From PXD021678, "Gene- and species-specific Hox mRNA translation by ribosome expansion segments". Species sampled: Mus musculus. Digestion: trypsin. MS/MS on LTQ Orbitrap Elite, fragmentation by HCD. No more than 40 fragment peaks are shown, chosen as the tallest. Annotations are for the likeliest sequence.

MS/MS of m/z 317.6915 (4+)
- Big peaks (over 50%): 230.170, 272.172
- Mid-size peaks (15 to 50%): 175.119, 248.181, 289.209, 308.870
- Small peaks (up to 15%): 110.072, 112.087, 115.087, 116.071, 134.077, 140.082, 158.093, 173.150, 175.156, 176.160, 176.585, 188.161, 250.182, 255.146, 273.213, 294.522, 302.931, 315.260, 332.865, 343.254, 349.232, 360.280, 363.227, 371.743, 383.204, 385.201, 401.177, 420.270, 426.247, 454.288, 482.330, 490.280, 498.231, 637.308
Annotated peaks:
mz,ion
230.170,whole tag
272.172,y2
175.119,y1
498.231,int. PERD
112.087,imm(R-17)
332.865,b6(3+)
255.146,y2-17
294.522,b5(3+)
250.182,b2(2+)
343.254,b1
158.093,y1-17
482.330,b2-17
363.227,b4(2+)
490.280,b6-17(2+)
315.260,a1
401.177,int. ERD
383.204,int. RPE
385.201,y6(2+)
Matches:
- [+229.1629]-LRPERDPR (prob. 0.99)
Theoretical neutral mass: 1266.7360 Da
Cleavages seen: 6 of 7
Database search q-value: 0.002
Protein match: Transcription intermediary factor 1-beta (Trim28, Q62318)
Protein positions: 73-80
Order taken from the database: P3-E4